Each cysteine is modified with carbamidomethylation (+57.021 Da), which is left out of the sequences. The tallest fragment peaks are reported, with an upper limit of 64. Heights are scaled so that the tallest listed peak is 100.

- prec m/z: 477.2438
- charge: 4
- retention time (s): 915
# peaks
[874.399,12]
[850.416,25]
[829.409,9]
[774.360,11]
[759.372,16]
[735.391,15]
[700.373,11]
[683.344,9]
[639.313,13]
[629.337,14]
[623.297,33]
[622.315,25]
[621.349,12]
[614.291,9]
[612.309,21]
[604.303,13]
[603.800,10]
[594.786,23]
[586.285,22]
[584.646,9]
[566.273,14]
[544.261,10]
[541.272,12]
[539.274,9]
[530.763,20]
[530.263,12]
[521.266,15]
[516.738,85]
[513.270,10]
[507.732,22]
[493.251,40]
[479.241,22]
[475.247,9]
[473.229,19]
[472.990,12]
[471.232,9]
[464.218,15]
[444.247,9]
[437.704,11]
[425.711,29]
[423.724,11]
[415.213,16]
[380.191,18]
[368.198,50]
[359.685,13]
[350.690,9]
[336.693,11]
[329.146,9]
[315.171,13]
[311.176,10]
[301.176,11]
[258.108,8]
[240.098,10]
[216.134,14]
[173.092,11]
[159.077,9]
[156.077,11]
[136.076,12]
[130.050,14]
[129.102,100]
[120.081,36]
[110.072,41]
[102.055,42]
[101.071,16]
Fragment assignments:
493.251: y4
621.349: y5
311.176: y5++
735.391: y6
368.198: y6++
850.416: y7
425.711: y7++
475.247: y8++
539.274: y9++
603.800: y10++
639.313: y11++
629.337: b6
315.171: b6++
700.373: b7
350.690: b7++
829.409: b8
415.213: b8++
479.241: b9++
586.285: b11++
359.685: y6-NH3++
530.263: y9-H2O++
530.763: y9-NH3++
594.786: y10-H2O++
541.272: b5-NH3
612.309: b6-NH3
683.344: b7-NH3
472.990: precursor-NH3++++
240.098: EQ-H2O internal
258.108: EQ internal
329.146: AEQ internal
101.071: imm Q
102.055: imm E
120.081: imm F
604.303: y10++ 13C
ID: KRESGAAEQVDNKGRNF (99%)
Theoretical neutral mass: 1904.9453 Da
Intensity explained: 50%
Bonds covered: 8 of 16
Protein: Rabankyrin-5 (ANKFY1, Q9P2R3)
Residues whose order the peaks leave open: K1-A6, G14-F17

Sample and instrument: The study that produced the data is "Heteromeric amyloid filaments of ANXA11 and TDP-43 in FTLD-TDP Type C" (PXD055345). Sample from Homo sapiens. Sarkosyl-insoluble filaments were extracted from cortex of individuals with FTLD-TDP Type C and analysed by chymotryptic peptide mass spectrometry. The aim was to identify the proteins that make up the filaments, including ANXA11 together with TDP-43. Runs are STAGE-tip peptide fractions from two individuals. Sample details: material: prefrontal cortex, sarkosyl-insoluble filament extract; clinical group: FTLD-TDP type C; extract: sarkosyl-insoluble, chymotrypsin digest; fraction: 1. The protein sample was treated with chymotrypsin for digestion. Run on Q Exactive Plus, fragmented with HCD.